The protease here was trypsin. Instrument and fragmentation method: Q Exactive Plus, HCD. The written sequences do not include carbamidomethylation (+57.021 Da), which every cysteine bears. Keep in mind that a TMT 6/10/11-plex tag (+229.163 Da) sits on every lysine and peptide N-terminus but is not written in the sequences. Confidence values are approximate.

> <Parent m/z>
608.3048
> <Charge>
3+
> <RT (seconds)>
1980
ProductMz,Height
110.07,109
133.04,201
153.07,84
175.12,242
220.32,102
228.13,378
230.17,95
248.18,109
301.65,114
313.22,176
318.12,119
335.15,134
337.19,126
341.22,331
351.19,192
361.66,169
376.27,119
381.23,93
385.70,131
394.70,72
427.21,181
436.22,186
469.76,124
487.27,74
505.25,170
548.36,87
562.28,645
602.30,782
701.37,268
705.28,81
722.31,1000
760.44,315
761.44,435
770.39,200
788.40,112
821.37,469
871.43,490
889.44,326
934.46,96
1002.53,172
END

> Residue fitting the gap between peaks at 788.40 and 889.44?
The gap amounts to 101.04; the matching residue is threonine (T) at residue mass 101.05.

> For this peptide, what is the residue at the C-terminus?
Arginine [R].

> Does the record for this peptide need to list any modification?
No, nothing to report.

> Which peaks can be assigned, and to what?
133.04 immonium C(cam), 175.12 y1, 228.13 internal GGI, 230.17 intact tag, 318.12 y2-NH3, 335.15 y2, 361.66 y6++, 487.27 b2, 505.25 y4, 562.28 y5, 602.30 b3, 701.37 b4, 705.28 y6-NH3, 722.31 y6, 770.39 b5-H2O, 788.40 b5, 821.37 y7, 871.43 b6-H2O, 889.44 b6, 934.46 y8, 1002.53 b7

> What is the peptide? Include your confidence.
EQDVSTLVCGGICR
Confidence: 99%

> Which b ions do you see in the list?
b2, b3, b4, b5, b6 and b7.